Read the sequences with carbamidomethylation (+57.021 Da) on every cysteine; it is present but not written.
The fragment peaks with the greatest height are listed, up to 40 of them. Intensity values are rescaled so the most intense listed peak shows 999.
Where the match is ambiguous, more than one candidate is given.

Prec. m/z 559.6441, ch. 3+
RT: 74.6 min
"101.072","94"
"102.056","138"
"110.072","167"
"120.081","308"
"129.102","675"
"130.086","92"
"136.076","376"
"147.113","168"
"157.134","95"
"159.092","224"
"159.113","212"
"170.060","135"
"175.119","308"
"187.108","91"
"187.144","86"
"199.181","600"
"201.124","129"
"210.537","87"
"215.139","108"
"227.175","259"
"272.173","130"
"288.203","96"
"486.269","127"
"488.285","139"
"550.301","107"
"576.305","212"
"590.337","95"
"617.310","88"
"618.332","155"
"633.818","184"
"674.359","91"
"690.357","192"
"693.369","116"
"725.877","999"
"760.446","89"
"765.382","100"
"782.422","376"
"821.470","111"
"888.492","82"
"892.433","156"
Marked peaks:
  175.12 y1 +R
  288.20 y2 +I
  693.37 y5 +YNQ
  821.47 y6 +K
  576.31 y9^2+ +CGL
  633.82 y10^2+ +D
  690.36 y11^2+ +L
  725.88 y12^2+ +A
  782.42 y13^2+ +L
  227.18 b2 +IL
  199.18 a2
  101.07 imm(Q)
  136.08 imm(Y)
First choice: ILALDCGLKYNQIR
Confidence: 99%
From protein: Multifunctional protein CAD (CAD, P27708) | Observed mass: 1675.910 Da | Residues whose order the peaks leave open: C6-L8, Y10-Q12

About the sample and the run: The sample was prepared from Homo sapiens. Sample details: material: cultured breast cancer cells. Proteolysis: trypsin. The data were collected using HCD fragmentation.